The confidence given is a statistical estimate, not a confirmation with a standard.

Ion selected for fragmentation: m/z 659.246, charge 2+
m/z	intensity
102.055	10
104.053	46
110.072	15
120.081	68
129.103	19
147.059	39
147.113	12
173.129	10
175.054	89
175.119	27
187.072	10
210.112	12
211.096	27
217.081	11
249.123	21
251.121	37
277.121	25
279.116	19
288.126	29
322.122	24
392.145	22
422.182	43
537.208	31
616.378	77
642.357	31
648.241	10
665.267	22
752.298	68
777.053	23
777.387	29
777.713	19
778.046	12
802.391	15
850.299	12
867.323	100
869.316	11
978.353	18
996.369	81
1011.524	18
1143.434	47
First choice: (carb)-MFEDSQDSC(cam)R (prob. 99%)
PTMs: carbamylation on the N-terminus and carbamidomethylation on C9
Formula: C50H76N16O22S2
Matched intensity: 61%
Cleavages seen: 8 of 9
Species: Homo sapiens
Neutral mass: 1316.477 Da
Stretches of unproven order: S8-C9
Peak annotations:
102.055	10	immonium E
104.053	46	immonium M
110.072	15	unassigned
120.081	68	immonium F
129.103	19	unassigned
147.059	39	a1
147.113	12	unassigned
173.129	10	unassigned
175.054	89	b1
175.119	27	y1
187.072	10	unassigned
210.112	12	unassigned
211.096	27	unassigned
217.081	11	unassigned
249.123	21	unassigned
251.121	37	unassigned
277.121	25	unassigned
279.116	19	unassigned
288.126	29	unassigned
322.122	24	b2
392.145	22	int(FED)
422.182	43	y3
537.208	31	y4
616.378	77	unassigned
642.357	31	unassigned
648.241	10	y5-NH3
665.267	22	y5
752.298	68	y6
777.053	23	unassigned
777.387	29	unassigned
777.713	19	unassigned
778.046	12	unassigned
802.391	15	unassigned
850.299	12	y7-NH3
867.323	100	y7
869.316	11	unassigned
978.353	18	y8-H2O
996.369	81	y8
1011.524	18	unassigned
1143.434	47	y9

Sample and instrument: The sample analysed here came from Homo sapiens. Experimental condition: strain: U2OS; treatment: untreated; time: 0 h; extract: His10-SUMO-2 conjugate purification (denaturing). Proteins were proteolysed with trypsin. Fragmentation by HCD.